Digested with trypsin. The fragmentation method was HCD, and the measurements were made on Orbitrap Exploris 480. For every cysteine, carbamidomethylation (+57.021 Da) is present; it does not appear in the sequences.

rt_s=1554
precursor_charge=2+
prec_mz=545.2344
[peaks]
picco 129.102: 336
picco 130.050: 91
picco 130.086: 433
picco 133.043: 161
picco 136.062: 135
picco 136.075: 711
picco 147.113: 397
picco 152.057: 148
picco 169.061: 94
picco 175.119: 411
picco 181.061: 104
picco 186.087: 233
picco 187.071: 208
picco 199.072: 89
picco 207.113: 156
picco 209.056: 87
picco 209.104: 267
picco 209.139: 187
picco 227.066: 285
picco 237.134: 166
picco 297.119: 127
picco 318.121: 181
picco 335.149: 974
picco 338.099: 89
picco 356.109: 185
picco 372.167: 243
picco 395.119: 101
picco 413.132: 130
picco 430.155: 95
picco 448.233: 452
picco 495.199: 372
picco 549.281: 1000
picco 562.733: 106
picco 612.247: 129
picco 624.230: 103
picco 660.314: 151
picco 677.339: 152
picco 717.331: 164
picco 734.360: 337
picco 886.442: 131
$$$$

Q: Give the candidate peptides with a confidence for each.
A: [Gln->pyro-Glu]-QDEGQTICR
Est. probability: 99%
Lower-ranked matches: -

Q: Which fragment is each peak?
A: 549.281 is y4, 335.149 is y2, 448.233 is y3, 175.119 is y1, 734.360 is y6, 227.066 is b2, 186.087 is int(GQ), 187.071 is int(EG), 356.109 is b3, 318.121 is y2-17, 717.331 is y6-17, 133.043 is imm(C(cam)), 677.339 is y5, 660.314 is y5-17, 413.132 is b4, 624.230 is b6-18, 395.119 is b4-18, 430.155 is int(DEGQ), 169.061 is int(EG-18), 199.072 is a2, 338.099 is b3-18, 209.056 is b2-18

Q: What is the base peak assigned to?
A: Ion: y4. m/z: 549.281. Corresponds to the last 4 residues (TICR), charge 1+.

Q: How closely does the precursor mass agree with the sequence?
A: The theoretical value, m/z 545.2351, yields a relative error of -1.3 ppm.

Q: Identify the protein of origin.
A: Hydroxypyruvate isomerase (hyi1, Q1LMA8), residues 158 to 166.

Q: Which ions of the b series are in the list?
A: b2, b3 and b4.